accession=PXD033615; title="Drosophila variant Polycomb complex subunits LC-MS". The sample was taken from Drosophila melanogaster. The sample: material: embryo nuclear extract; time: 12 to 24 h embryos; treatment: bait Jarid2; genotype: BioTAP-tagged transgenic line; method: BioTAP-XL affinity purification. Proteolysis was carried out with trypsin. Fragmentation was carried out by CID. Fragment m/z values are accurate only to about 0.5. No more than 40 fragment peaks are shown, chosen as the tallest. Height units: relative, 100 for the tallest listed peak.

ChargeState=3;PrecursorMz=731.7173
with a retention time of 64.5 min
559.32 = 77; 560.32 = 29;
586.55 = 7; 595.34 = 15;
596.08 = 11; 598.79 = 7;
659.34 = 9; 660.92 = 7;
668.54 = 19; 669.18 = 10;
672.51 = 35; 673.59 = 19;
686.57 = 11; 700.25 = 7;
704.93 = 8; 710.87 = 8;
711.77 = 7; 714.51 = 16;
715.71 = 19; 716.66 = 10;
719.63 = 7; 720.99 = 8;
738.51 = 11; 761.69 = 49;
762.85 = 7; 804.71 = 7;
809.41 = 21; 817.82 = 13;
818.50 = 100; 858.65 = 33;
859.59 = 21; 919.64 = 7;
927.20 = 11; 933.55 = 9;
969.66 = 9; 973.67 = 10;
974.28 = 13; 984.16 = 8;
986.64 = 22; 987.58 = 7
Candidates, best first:
1) THALEWPSLTAQWLPDVTK | fairly confident, 90%
Mods: none
Molecular formula: C102H153N25O29
Bond coverage: 6 of 18
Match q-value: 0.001
From protein: Chromatin assembly factor 1 p55 subunit (Caf1-55, Q24572)
Species: Drosophila melanogaster
Neutral mass: 2192.130 Da
Order not shown by the fragments: T1-W6, P7-A11, P15-V17, T18-K19
Peak annotations: 559.32 (y5), 672.51 (y6), 858.65 (y7), 986.64 (y8), 738.51 (b6), 668.54 (b12++), 761.69 (b13++), 973.67 (b17++), 719.63 (y13-H2O++), 560.32 (y5 isotope), 673.59 (y6 isotope), 859.59 (y7 isotope), 987.58 (y8 isotope)